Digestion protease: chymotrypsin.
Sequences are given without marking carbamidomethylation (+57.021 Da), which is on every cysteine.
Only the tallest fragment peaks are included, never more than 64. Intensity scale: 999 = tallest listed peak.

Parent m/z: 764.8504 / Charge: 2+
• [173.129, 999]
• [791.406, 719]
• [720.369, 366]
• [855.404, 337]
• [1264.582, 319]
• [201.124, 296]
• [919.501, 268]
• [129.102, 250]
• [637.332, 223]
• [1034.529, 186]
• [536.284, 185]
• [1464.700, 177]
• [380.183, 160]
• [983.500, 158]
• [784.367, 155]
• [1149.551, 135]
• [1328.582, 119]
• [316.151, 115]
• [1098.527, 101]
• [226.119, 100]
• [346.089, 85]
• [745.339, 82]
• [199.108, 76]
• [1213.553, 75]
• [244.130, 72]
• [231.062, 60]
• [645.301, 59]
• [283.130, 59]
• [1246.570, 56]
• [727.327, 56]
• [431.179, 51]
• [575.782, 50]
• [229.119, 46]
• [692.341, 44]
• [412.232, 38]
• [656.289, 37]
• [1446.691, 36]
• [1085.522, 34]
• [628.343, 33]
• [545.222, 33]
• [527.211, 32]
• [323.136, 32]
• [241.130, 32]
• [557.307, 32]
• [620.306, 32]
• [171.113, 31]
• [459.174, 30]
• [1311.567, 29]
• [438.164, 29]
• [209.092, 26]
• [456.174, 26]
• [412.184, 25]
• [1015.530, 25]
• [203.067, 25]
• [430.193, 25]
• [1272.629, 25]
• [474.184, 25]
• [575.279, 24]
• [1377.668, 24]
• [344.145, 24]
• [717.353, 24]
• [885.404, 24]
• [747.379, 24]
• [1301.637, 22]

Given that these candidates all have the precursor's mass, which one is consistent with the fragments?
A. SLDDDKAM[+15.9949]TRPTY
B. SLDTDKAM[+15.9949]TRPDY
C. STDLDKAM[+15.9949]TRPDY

Pick A, SLDDDKAM[+15.9949]TRPTY. Ion matches (b and y): 15 for A, 4 for B and 0 for C.

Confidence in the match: 0.99
Labelled peaks:
| m/z | ion |
|---|---|
| 171.113 | internal-PT-CO |
| 173.129 | a2 |
| 199.108 | internal-PT |
| 201.124 | b2 |
| 203.067 | internal-DD-CO |
| 229.119 | internal-LD |
| 231.062 | internal-DD |
| 244.130 | internal-DK |
| 283.130 | y2 |
| 316.151 | b3 |
| 344.145 | internal-LDD |
| 346.089 | internal-DDD |
| 380.183 | y3 |
| 430.193 | internal-DDKA |
| 431.179 | b4 |
| 459.174 | internal-LDDD |
| 474.184 | internal-DDDK |
| 536.284 | y4 |
| 620.306 | y5-NH3 |
| 637.332 | y5 |
| 656.289 | b6-H2O |
| 720.369 | y6-CH4SO |
| 727.327 | b7-H2O |
| 745.339 | b7 |
| 784.367 | y6 |
| 791.406 | y7-CH4SO |
| 855.404 | y7 |
| 919.501 | y8-CH4SO |
| 983.500 | y8 |
| 1034.529 | y9-CH4SO |
| 1085.522 | b10-CH4SO |
| 1098.527 | y9 |
| 1149.551 | y10-CH4SO |
| 1213.553 | y10 |
| 1246.570 | b11 |
| 1264.582 | y11-CH4SO |
| 1311.567 | y11-NH3 |
| 1328.582 | y11 |
| 1377.668 | y12-CH4SO |